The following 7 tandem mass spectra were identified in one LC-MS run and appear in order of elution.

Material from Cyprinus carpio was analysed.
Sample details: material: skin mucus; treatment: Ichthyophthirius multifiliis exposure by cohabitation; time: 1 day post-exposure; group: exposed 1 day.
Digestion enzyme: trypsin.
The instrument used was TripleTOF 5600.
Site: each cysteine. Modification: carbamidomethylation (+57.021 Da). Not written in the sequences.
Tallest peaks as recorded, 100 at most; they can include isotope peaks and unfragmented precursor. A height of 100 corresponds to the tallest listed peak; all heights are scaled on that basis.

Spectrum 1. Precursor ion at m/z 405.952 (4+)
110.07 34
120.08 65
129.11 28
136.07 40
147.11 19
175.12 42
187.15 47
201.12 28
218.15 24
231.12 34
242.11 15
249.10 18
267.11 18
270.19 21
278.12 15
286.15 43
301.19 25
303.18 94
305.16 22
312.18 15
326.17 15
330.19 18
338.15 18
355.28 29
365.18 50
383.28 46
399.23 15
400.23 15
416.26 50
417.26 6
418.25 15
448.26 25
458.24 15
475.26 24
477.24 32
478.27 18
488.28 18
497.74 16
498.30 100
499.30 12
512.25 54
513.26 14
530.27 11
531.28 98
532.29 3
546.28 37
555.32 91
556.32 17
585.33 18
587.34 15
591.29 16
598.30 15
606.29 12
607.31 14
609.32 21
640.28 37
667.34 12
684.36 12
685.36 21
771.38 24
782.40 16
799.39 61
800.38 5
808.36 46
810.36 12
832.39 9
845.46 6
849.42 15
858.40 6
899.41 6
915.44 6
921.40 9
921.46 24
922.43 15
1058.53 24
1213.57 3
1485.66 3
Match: YNDKHIPGSPFM(+15.99)AK
Probability: 0.99
Alternative assignments: none found
Modified residues: oxidation on M12 | Chemical formula: C73H109N19O21S | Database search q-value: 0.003 | Observed mass: 1619.779 Da | Residues the ladder does not order: Y1-N2, D3-I6, P7-S9
Fragment annotation: 110.07 immonium H | 120.08 immonium F | 136.07 immonium Y | 147.11 y(1) | 201.12 y(2)-NH3 | 218.15 y(2) | 278.12 b(2) | 301.19 y(3)-CH4SO | 305.16 y(5)²⁺ | 365.18 y(3) | 497.74 b(9)-H2O²⁺ | 512.25 y(4) | 609.32 y(5) | 640.28 b(5)-H2O | 771.38 b(6) | 832.39 y(8)-H2O

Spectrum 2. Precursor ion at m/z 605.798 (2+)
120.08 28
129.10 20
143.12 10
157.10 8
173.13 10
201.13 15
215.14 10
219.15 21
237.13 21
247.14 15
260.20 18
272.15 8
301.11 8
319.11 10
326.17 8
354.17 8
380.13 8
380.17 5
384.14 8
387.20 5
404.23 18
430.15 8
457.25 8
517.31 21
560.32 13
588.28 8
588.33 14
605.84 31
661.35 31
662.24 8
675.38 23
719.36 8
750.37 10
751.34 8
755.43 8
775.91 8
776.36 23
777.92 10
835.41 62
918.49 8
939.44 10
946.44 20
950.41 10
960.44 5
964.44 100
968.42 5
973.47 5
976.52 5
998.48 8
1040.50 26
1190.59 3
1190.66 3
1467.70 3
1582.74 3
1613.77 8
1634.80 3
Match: FVECSALTQR
Probability: 0.99
Alternative assignments: none found
Modified residues: only the fixed ones | Chemical formula: C51H83N15O17S | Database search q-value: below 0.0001 | Source protein: Cell division control protein 42 homolog (LOC109104877, A0A8C2E226) | Residues: 154-163 | Observed mass: 1209.581 Da | Residues the ladder does not order: F1-V2, T8-R10
Fragment annotation: 120.08 immonium F | 215.14 LT internal | 219.15 a(2) | 247.14 b(2) | 387.20 y(3)-NH3 | 404.23 y(3) | 517.31 y(4) | 588.33 y(5) | 675.38 y(6) | 835.41 y(7) | 946.44 y(8)-H2O | 964.44 y(8)

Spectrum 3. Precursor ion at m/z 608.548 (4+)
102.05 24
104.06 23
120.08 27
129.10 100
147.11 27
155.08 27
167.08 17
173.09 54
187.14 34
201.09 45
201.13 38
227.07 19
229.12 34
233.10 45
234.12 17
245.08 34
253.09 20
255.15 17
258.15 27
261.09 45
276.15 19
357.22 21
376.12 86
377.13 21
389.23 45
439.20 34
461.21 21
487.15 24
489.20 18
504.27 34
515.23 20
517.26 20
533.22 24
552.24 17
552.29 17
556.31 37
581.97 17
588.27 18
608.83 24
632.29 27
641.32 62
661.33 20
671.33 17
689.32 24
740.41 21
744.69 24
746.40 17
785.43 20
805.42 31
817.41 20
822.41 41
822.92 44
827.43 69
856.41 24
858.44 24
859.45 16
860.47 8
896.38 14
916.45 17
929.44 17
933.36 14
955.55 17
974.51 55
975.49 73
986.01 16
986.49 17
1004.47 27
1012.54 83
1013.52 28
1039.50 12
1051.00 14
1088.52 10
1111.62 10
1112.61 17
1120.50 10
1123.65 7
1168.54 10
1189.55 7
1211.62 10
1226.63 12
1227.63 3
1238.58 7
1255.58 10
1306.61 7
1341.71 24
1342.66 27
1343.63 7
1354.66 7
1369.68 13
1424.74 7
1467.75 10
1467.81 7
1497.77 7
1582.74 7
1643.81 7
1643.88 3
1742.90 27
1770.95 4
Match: AEMEDLVSSKDDVGKSVHDLEK
Probability: 0.99
Alternative assignments: none found
Modified residues: none | Chemical formula: C101H167N27O40S | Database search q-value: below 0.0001 | Observed mass: 2430.163 Da | Residues the ladder does not order: A1-E2, M3-E4, D5-L6, S8-K10, G14-K15, S16-V17, D19-L20
Fragment annotation: 102.05 immonium E | 104.06 immonium M | 147.11 y(1) | 173.09 a(2) | 201.09 b(2) | 258.15 y(2)-H2O | 276.15 y(2) | 376.12 MED internal | 489.20 MEDL internal | 504.27 y(4) | 556.31 y(10)²⁺ | 641.32 y(5) | 671.33 y(12)²⁺ | 822.41 y(15)²⁺ | 827.43 y(7) | 986.01 y(18)²⁺ | 1012.54 y(9) | 1111.62 y(10) | 1226.63 y(11) | 1227.63 y(11) M+1 | 1643.81 y(15) | 1742.90 y(16)

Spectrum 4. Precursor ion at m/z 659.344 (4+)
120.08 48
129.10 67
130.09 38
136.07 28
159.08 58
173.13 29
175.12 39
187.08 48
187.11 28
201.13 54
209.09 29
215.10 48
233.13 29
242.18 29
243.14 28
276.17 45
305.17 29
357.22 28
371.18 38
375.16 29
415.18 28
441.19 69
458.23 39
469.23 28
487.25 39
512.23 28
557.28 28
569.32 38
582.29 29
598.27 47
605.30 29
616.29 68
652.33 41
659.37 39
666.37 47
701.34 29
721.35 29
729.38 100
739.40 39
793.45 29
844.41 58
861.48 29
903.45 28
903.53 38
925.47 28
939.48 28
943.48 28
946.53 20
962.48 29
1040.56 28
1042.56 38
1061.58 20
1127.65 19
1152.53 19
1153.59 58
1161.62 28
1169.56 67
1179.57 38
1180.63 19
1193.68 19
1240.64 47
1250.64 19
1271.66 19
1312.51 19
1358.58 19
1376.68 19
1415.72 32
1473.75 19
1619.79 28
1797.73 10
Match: ADIDIKAPDVDIKAPEVDIEGPEGK
Probability: 0.90
Alternative assignments: none found
Modified residues: none | Chemical formula: C115H188N28O42 | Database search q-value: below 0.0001 | Observed mass: 2633.347 Da | Residues the ladder does not order: A1-D2, I3-D4, I5-D9, V10-D11, I12-A14, P15-E16, G21-K25
Fragment annotation: 129.10 y(1)-H2O | 187.08 b(2) | 187.11 y(2)-NH3 | 415.18 b(4) | 469.23 y(5)-H2O | 487.25 y(5) | 616.29 y(6) | 729.38 y(7) | 844.41 y(8) | 925.47 y(9)-H2O | 939.48 b(9) | 943.48 y(9) | 1152.53 y(11)-NH3 | 1153.59 b(11) | 1169.56 y(11)

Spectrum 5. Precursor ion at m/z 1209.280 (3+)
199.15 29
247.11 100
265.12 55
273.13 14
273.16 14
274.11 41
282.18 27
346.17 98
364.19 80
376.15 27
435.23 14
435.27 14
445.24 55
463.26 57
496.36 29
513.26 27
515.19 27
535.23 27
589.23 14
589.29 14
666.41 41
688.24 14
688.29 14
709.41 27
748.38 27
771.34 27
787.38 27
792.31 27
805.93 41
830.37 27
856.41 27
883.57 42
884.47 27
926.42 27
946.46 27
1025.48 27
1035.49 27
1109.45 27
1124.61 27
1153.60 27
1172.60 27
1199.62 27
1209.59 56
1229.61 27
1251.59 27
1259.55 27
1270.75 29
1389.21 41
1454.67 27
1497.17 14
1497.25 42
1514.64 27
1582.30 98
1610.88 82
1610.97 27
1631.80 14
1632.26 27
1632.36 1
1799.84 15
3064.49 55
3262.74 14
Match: YTVVVADTGDFNAIEEYKPQDATTNPSLILAAAK
Probability: 0.90
Alternative assignments: none found
Modified residues: none | Chemical formula: C162H253N39O55 | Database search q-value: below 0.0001 | Observed mass: 3624.818 Da | Residues the ladder does not order: Y1-V3, G9-N12, A13-K18, P19-D21, A22-N25, P26-K34
Fragment annotation: 199.15 VV internal | 247.11 b(2)-H2O | 346.17 b(3)-H2O | 364.19 b(3) | 445.24 b(4)-H2O | 463.26 b(4) | 748.38 b(7) | 805.93 y(16)²⁺ | 883.57 y(9) | 1172.60 y(22)²⁺ | 1270.75 y(13) | 1389.21 y(26)²⁺ | 1497.25 y(28)²⁺ | 1582.30 y(30)²⁺ | 1610.88 y(16) | 1631.80 y(31)²⁺ | 3064.49 y(29)

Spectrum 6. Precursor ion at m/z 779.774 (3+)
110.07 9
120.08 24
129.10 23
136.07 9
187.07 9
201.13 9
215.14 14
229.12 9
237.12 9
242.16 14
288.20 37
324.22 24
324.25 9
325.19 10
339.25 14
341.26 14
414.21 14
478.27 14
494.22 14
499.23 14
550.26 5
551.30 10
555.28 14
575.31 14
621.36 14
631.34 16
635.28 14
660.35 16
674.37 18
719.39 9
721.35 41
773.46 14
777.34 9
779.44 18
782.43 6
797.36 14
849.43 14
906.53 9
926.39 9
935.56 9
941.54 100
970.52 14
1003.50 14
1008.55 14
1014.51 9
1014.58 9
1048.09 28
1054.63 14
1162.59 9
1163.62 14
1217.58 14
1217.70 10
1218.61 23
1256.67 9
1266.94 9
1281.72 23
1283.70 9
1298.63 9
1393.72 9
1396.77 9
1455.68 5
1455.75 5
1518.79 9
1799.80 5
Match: EIDGGLETIKINLPAVVTADLR
Probability: 0.90
Alternative assignments: none found
Modified residues: none | Chemical formula: C103H177N27O34 | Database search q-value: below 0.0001 | Observed mass: 2336.300 Da | Residues the ladder does not order: E1-I2, D3-N12, P14-A15, T18-D20, L21-R22
Fragment annotation: 288.20 y(2) | 575.31 y(5) | 674.37 y(6) | 773.46 y(7) | 797.36 b(8)-H2O | 941.54 y(9) | 1048.09 y(20)²⁺ | 1054.63 y(10) | 1283.70 b(12) | 1396.77 b(13)

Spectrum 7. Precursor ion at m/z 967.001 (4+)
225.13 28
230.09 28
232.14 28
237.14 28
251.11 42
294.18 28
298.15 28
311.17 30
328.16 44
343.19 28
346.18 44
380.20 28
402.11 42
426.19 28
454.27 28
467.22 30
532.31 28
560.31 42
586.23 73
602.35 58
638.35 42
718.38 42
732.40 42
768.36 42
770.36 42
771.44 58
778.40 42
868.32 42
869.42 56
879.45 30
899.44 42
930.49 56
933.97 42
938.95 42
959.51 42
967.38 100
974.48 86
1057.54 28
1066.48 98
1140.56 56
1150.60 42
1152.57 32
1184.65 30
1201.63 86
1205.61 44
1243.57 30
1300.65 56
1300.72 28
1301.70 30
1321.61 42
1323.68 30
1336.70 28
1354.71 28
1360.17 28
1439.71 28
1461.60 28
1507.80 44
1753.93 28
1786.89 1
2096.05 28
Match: LTPFTIQENLNLALNSASAIGCHVVNIGAEDLKEGR
Probability: 0.90
Alternative assignments: none found
Modified residues: only the fixed ones | Chemical formula: C167H274N48O55S | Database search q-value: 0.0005 | Observed mass: 3863.975 Da | Residues the ladder does not order: L1-T5, I6-E8, N9-L10, N11-A13, L14-S16, A17-A19, I20-V25, N26-I27, G28-D31, L32-E34, G35-R36
Fragment annotation: 232.14 y(2) | 294.18 b(3)-H2O | 346.18 TPF internal | 532.31 a(5) | 560.31 b(5) | 602.35 y(5) | 899.44 y(8)-H2O | 930.49 b(8) | 933.97 y(17)²⁺ | 974.48 y(9) | 1140.56 y(22)-NH3²⁺ | 1201.63 y(11) | 1205.61 y(23)²⁺ | 1323.68 b(25)-H2O²⁺ | 1354.71 y(26)²⁺ | 2096.05 y(20)